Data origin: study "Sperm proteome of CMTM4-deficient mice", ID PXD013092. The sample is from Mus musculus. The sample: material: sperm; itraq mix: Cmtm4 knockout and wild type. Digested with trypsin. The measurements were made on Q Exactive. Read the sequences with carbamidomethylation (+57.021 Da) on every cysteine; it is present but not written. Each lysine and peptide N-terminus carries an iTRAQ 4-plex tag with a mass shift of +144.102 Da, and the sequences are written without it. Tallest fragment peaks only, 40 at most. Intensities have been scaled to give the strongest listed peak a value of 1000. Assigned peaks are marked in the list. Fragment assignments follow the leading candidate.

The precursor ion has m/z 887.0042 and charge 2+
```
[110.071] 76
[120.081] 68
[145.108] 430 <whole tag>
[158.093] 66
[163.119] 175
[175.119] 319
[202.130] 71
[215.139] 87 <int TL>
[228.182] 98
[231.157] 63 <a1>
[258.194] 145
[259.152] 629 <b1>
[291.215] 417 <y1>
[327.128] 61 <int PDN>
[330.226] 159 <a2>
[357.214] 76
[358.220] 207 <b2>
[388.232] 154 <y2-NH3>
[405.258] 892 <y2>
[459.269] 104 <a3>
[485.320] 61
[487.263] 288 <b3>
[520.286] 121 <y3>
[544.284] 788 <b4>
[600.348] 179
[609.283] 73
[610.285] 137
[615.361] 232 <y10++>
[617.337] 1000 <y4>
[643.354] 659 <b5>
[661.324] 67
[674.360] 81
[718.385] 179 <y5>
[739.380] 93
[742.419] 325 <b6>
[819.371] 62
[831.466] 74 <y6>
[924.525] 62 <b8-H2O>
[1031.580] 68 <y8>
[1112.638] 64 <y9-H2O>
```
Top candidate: NVEGVVVTLTPDNK (confident)
PTMs: only the fixed ones | Formula: C72[13C]6H133N19[15N]2O25 | Calculated mass: 1771.9923 Da | Intensity explained: 79% | Bond coverage: 12 of 13 | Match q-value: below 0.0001 | Source protein: LCN6 isoform beta (Lcn6, G8XSM1) | Location: 56-69 | Organism: Mus musculus | Measured neutral mass: 1771.994 Da